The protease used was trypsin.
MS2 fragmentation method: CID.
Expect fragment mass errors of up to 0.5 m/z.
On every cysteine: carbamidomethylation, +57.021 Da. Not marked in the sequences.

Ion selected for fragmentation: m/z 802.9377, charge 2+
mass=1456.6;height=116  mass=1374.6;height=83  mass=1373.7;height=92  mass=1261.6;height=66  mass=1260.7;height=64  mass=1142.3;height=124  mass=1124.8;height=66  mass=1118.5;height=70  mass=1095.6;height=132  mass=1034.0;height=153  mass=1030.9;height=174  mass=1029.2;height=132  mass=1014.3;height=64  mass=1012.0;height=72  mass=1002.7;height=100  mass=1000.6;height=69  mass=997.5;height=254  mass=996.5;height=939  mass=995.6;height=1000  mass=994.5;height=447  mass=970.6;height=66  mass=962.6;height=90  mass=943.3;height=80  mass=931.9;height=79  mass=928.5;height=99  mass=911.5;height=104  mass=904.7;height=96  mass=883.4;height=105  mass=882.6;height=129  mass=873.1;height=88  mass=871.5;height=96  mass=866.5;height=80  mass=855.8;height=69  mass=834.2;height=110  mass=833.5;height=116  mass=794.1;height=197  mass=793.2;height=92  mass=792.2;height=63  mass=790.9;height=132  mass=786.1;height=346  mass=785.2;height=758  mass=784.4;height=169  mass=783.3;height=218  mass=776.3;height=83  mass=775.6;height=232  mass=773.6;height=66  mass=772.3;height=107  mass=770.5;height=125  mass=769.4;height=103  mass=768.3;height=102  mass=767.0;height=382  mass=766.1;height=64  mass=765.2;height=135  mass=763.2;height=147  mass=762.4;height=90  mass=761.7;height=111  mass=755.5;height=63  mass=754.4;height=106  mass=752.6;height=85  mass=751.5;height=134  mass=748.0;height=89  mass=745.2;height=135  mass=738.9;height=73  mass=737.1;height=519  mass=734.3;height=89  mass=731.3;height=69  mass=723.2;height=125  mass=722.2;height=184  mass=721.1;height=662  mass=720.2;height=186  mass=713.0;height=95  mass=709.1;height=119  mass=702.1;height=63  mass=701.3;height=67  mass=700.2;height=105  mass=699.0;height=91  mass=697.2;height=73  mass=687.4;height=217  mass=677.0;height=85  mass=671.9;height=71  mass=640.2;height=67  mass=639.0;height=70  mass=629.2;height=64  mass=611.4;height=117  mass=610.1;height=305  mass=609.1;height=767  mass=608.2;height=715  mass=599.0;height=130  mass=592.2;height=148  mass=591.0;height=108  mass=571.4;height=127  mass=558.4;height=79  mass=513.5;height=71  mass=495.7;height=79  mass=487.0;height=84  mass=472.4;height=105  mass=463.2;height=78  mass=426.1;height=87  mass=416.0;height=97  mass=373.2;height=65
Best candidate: FQPVYVVDVAAAIVN (80%)
Precursor neutral mass: 1603.861 Da
Annotated peaks: 558.4 y6, 772.3 y8, 871.5 y9, 970.6 y10, 373.2 b3, 472.4 b4, 734.3 b6, 833.5 b7, 1118.5 b10, 1260.7 b12, 1373.7 b13, 794.1 p-H2O++, 1374.6 b13 13C